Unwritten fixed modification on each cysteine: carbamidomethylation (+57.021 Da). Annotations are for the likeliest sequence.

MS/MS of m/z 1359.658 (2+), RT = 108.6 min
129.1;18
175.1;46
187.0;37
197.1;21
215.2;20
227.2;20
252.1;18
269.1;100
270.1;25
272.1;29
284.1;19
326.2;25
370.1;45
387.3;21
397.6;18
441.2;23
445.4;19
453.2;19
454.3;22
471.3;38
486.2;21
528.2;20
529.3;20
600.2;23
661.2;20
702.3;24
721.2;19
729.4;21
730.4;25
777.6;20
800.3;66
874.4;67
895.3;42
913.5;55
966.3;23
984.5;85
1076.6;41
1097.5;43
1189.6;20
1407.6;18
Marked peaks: 175.1 y1 | 252.1 b2-NH3 | 269.1 b2 | 370.1 b3 | 453.2 b4-H2O | 471.3 b4 | 486.2 y4-H2O | 600.2 b5 | 729.4 b6 | 800.3 b7 | 874.4 y7 | 895.3 b8-H2O | 913.5 b8 | 966.3 b9-H2O | 984.5 b9 | 1076.6 y9 | 1097.5 b10 | 1189.6 y10
Peptide call: MHTTEEALAIVDAFLTTPWSEAER
Match probability: 99%
Other candidates: n/a
Modified residues: none; Chemical formula: C120H184N30O40S; Backbone bonds with an ion: 13 of 23; Organism: Mycolicibacterium smegmatis; Residues the ladder does not order: M1-H2, V11-F14, P18-E23

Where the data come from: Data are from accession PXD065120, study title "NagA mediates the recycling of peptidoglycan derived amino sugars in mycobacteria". Taxon: Mycolicibacterium smegmatis. Cells grown in 7H9 to OD600 0.8, lysed by lysozyme, bead-beating and sonication; proteins run briefly on SDS-PAGE, in-gel trypsin digestion; nanoLC on Orbitrap Fusion, HCD, label-free. Experimental condition: material: whole cells; medium: Middlebrook 7H9; time: mid-exponential phase (OD600 0.8); genotype: nagA deletion mutant. Protein digestion was performed with trypsin. Instrument for these spectra: Orbitrap Fusion. Fragment m/z values are accurate only to about 0.5.